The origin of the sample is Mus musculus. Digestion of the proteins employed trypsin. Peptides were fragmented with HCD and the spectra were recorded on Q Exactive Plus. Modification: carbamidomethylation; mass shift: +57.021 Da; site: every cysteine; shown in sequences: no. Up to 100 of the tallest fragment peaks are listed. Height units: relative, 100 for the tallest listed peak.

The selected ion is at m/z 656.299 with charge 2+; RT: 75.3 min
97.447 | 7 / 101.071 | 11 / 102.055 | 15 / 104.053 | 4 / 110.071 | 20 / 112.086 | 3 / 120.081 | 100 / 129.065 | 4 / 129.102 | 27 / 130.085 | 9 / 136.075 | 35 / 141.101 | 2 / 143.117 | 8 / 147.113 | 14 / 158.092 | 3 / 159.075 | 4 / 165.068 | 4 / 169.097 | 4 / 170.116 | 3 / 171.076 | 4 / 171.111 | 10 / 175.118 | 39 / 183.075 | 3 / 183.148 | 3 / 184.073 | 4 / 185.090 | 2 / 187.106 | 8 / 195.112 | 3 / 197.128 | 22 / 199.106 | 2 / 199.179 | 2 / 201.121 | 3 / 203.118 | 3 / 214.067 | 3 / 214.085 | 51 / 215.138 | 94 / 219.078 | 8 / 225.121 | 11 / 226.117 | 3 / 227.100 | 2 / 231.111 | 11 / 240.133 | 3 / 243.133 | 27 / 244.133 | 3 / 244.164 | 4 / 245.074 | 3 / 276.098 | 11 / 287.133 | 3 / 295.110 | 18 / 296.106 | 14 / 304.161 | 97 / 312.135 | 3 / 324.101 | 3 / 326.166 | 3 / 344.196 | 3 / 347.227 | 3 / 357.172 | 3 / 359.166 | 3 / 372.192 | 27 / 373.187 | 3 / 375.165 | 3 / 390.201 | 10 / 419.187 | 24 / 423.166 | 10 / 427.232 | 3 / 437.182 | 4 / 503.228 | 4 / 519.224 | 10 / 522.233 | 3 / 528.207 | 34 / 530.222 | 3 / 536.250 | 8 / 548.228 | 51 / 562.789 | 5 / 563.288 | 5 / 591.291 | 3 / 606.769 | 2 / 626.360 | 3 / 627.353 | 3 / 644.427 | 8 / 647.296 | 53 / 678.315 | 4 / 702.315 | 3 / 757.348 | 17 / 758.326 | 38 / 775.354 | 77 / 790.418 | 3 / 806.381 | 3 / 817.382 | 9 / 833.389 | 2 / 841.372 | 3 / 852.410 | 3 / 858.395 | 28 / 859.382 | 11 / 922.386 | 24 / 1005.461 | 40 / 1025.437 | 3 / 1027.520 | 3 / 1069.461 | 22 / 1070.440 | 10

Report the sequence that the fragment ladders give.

The precursor sits at m/z 656.299 with charge 2+, so the neutral mass is 1310.583 Da.

From the C-terminus, the y series, with water plus one proton (19.018) as its origin:
y1 175.118: +156.100 = R
y2 304.161: +129.043 = E
y3 419.187: +115.026 = D
y4 548.228: +129.041 = E
y5 647.296: +99.068 = V
y6 775.354: +128.058 = Q
y7 922.386: +147.032 = M(+15.99)
y8 1069.461: +147.075 = F
Taking the last y ion from MH+ leaves 242.13 = a gap (could be E + L/I, or K + N, in either order)

b ions read from the N-terminal end; the starting point is a proton (1.007):
b2 243.133: +242.126 = a gap (could be E + L/I, or K + N, in either order)
b3 390.201: +147.068 = F

Sequence with mass gaps: [gap 242.126]FM(ox)QVEDER.

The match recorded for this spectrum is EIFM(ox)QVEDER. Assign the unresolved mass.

EI weighs 242.127, for the gap of 242.126.
Total: 1310.581 Da calculated, 1310.583 Da from the precursor.

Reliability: firm, 99%
Peak identities:
175.118 y1
304.161 y2
419.187 y3
548.228 y4
647.296 y5
775.354 y6
922.386 y7
1069.461 y8
243.133 b2
390.201 b3
158.092 y1-NH3
287.133 y2-NH3
530.222 y4-H2O
757.348 y6-H2O
758.326 y6-NH3
858.395 y7-CH4SO
1005.461 y8-CH4SO
225.121 b2-H2O
372.192 b3-H2O
519.224 b4-H2O
102.055 a1
215.138 a2
245.074 internal-ED
276.098 internal-M(ox)Q
295.110 internal-FM(ox)
375.165 internal-M(ox)QV
423.166 internal-FM(ox)Q
522.233 internal-FM(ox)QV
536.250 internal-IFM(ox)Q
101.071 immonium Q
104.053 immonium M
112.086 immonium R-NH3
120.081 immonium F